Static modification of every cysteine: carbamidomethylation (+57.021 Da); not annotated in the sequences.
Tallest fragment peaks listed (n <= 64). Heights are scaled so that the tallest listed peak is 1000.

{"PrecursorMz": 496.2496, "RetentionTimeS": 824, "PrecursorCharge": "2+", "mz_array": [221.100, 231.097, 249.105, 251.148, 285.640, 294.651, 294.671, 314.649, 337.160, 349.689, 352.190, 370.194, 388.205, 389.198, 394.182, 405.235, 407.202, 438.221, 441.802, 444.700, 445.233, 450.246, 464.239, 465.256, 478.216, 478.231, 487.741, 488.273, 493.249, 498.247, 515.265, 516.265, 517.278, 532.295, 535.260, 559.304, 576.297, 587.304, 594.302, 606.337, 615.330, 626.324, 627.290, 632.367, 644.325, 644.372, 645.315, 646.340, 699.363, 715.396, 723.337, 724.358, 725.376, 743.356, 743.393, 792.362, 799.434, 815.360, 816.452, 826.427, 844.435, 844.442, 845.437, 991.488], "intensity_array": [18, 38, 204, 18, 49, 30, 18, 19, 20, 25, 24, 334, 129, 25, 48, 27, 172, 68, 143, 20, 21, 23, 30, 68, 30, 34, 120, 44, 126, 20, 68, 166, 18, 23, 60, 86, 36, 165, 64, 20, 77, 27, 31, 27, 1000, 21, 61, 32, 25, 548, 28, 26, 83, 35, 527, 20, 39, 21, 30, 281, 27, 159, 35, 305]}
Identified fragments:
231.097	y2-H2O+
249.105	y2+
251.148	b2+
285.640	b5-NH3++
337.160	internal HQA
370.194	b3-H2O+
388.205	b3+
394.182	internal HQAG
450.246	internal LHQA
487.741	p-NH3++
488.273	a4+
498.247	b4-H2O+
516.265	b4+
559.304	a5+
587.304	b5+
627.290	b6-NH3+
644.325	b6+
715.396	a7+
723.337	y7-H2O+
725.376	b7-H2O+
743.393	b7+
826.427	b8-H2O+
844.442	b8+
991.488	p+
Candidates:
- HLHQAGVTE, secure, 99%
Modifications: none | Molecular formula: C42H66N14O14 | Calculated monoisotopic mass: 990.4883 Da | Precursor mass error: -3.7 ppm | Cleavages seen: 7 of 8 | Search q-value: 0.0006 | Protein: Nucleotidyltransferase family protein (CCNA_01210, A0A0H3C7D9) | Precursor neutral mass: 990.485 Da | Termini: one end was not made by the enzyme | Order not fixed by the main ion series: H1-L2

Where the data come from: The sample was sourced from Caulobacter vibrioides NA1000. Sample conditions: strain: NA1000; medium: PYE. Digest: trypsin. The experiment used timsTOF Pro as its mass spectrometer.